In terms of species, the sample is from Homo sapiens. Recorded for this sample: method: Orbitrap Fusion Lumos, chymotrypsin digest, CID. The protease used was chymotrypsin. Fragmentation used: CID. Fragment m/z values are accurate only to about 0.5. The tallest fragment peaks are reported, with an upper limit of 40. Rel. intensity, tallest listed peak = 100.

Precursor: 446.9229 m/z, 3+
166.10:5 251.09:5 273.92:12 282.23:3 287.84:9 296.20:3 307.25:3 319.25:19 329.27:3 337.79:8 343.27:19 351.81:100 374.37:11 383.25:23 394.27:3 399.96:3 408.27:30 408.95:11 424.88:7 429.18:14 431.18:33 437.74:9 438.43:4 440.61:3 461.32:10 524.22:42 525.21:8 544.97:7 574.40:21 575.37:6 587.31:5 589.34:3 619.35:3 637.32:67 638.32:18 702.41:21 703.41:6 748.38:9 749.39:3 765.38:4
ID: LHPIIQIDRSF [0.99]
PTMs: none | Chemical formula: C62H99N17O16 | Precursor error: +1.0 ppm | Share of listed intensity explained: 81% | Bond coverage: 6 of 10 | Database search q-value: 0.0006 | Taxon: Homo sapiens | Precursor neutral mass: 1337.747 Da
Identified fragments: 351.81 [b6^2], 637.32 [y5], 524.22 [y4], 431.18 [y7-18^2 or y7-17^2], 408.27 [b7^2], 383.25 [y6^2], 574.40 [b5], 702.41 [b6], 319.25 [y5^2], 638.32 [y5 iso1], 374.37 [y6-18^2], 461.32 [b4], 748.38 [y6-17], 287.84 [b5^2], 525.21 [y4 iso1], 544.97 [y9^2], 703.41 [b6 iso1], 575.37 [b5 iso1], 587.31 [b10^2], 251.09 [b2], 166.10 [y1], 765.38 [y6], 619.35 [y5-18], 749.39 [y6-17 iso1]